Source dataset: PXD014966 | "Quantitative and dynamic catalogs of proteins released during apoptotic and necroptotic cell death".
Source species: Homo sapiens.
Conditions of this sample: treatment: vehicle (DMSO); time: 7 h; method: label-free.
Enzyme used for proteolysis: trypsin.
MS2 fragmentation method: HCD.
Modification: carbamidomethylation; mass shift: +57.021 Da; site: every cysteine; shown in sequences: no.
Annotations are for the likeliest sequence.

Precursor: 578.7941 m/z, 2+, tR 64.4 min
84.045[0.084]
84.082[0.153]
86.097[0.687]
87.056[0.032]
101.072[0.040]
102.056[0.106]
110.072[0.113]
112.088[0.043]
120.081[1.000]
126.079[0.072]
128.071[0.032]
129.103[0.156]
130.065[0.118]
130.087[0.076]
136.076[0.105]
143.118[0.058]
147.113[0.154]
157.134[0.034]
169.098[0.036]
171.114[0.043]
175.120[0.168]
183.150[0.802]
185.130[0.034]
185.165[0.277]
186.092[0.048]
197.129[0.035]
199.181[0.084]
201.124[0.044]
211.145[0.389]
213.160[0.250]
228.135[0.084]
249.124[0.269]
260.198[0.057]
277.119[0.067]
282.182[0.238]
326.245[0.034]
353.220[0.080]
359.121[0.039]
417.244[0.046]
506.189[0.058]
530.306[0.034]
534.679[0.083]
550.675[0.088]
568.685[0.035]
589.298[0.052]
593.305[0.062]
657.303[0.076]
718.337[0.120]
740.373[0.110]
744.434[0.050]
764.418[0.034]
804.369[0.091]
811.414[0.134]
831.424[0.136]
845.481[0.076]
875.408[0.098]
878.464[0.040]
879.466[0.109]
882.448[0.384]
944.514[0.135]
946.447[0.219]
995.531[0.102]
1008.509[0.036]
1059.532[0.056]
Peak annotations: {"imm(F)": 120.081, "a2": 183.150, "imm(L/I)": 86.097, "b2": 211.145, "y8-CH4SO": 882.448, "FT internal": 249.124, "b3": 282.182, "y8": 946.447, "y1": 175.120, "y7-CH4SO": 811.414, "y6-CH4SO": 740.373, "y9-CH4SO": 995.531, "y7": 875.408, "y6": 804.369, "b4": 353.220, "y5": 657.303, "y5-CH4SO": 593.305, "y9": 1059.532, "imm(R-NH3)": 112.088, "LA internal": 185.130, "LA-CO internal": 157.134}
Call: PLAAFTM[Oxidation]FSR
How sure: very high
Error: -0.9 ppm; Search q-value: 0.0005; Organism: Homo sapiens; Neutral mass: 1155.574 Da; Residues whose order the peaks leave open: T6-S9